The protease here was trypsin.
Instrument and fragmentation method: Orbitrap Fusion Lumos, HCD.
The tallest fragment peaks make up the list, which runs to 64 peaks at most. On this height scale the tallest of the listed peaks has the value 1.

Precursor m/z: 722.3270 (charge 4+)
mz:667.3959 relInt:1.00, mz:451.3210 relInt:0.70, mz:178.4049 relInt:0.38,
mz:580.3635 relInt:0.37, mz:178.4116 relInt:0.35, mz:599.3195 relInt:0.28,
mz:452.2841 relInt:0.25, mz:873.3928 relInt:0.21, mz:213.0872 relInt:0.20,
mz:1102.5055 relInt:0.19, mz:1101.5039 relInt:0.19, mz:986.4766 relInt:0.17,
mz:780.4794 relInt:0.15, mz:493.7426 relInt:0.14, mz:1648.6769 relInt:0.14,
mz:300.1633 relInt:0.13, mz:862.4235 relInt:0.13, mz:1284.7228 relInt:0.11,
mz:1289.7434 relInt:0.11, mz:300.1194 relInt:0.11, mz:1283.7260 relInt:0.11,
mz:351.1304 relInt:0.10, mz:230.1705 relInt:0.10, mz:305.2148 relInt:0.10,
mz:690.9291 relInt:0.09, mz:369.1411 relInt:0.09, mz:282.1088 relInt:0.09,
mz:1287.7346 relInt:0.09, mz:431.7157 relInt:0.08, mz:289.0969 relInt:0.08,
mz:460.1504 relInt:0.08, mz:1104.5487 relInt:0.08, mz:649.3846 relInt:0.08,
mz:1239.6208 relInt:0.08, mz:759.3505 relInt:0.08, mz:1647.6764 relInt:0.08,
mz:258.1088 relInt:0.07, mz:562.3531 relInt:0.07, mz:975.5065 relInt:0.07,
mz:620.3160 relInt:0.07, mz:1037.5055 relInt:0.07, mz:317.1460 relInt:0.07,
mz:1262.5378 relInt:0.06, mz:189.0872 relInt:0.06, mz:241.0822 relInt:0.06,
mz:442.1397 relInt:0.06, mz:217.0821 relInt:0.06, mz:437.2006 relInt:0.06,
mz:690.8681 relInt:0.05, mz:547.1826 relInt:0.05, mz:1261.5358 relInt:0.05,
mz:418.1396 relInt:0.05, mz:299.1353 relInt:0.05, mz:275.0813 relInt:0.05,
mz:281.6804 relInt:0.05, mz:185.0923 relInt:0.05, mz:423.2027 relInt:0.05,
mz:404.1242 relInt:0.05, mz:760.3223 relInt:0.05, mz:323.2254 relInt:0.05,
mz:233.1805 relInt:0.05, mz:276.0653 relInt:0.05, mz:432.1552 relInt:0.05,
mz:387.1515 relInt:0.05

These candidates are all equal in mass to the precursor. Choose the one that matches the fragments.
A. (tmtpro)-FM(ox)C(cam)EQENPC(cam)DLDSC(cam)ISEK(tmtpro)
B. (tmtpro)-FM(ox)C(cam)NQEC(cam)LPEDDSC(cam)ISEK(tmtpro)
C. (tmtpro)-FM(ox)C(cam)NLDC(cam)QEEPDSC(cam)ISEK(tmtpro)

Candidate C. Match counts for b and y ions: 7 for A, 8 for B and 14 for C.

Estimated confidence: 99%
Ion assignments:
185.0923	int(PD-CO)
189.0872	int(SE-CO)
213.0872	int(PD)
217.0821	int(SE)
258.1088	int(QE)
275.0813	int(C(cam)N)
276.0653	int(DC(cam))
281.6804	y2-H2O 2+
282.1088	int(PDS-H2O)
289.0969	int(C(cam)Q)
300.1194	int(PDS)
305.2148	tag ion
369.1411	int(QEE-H2O)
387.1515	int(QEE)
404.1242	int(DC(cam)Q)
418.1396	int(C(cam)QE)
451.3210	y1
452.2841	b1
460.1504	int(PDSC(cam))
547.1826	int(C(cam)QEE)
562.3531	y2-H2O
580.3635	y2
599.3195	b2
620.3160	y8 2+
649.3846	y3-H2O
667.3959	y3
759.3505	b3
780.4794	y4
873.3928	b4
986.4766	b5
1037.5055	b6-CH4SO
1101.5039	b6
1102.5055	b6 13C
1239.6208	y8
1261.5358	b7
1262.5378	b7 13C
1647.6764	b10
1648.6769	b10 13C